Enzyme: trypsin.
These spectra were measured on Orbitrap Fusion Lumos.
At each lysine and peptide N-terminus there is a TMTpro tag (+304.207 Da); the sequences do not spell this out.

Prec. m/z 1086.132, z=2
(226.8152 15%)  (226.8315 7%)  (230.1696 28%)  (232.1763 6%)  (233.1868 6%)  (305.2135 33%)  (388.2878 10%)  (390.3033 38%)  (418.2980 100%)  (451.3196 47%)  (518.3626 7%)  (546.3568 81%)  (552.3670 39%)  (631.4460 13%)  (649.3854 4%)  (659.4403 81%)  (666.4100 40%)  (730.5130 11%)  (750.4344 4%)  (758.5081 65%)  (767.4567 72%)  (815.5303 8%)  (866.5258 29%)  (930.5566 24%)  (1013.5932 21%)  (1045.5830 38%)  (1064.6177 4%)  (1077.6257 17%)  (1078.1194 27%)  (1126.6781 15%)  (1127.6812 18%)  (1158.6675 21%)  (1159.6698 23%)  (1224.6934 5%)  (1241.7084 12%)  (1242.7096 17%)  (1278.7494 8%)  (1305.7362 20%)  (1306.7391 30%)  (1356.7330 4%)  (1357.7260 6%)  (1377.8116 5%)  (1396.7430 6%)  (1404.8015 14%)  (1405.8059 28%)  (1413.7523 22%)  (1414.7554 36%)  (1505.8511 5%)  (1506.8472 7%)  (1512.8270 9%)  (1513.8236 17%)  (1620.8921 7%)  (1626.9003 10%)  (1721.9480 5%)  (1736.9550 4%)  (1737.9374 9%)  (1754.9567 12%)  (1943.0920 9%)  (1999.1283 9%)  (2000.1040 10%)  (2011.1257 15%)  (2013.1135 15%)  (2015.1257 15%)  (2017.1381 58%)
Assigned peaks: y1 +K (451.3196); y2 +T (552.3670); y3 +N (666.4100); y4 +T (767.4567); y5 +V (866.5258); y6 +F (1013.5932); y7 +L (1126.6781); y8 +D (1241.7084); y9 +D (1356.7330); y10 +G (1413.7523); y11 +V (1512.8270); b1 +I (418.2980); b2 +Q (546.3568); b3 +L (659.4403); b4 +V (758.5081); b5 +G (815.5303); b6 +D (930.5566); b7 +D (1045.5830); b8 +L (1158.6675); b9 +F (1305.7362); b10 +V (1404.8015); b11 +T (1505.8511); y3-NH3 (649.3854); y4-NH3 (750.4344); a1 (390.3033); a2 (518.3626); a3 (631.4460); a4 (730.5130); prec-NH3^2 (1077.6257); intact tag (305.2135); prec-NH3^2 iso1 (1078.1194); y7 iso1 (1127.6812); b8 iso1 (1159.6698); y8 iso1 (1242.7096); b9 iso1 (1306.7391); y9 iso1 (1357.7260); y10 iso1 (1414.7554); b11 iso1 (1506.8472)
Candidates:
* IQLVGDDLFVTNTK | high
Modifications: only the fixed ones | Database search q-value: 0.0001 | Observed mass: 2170.249 Da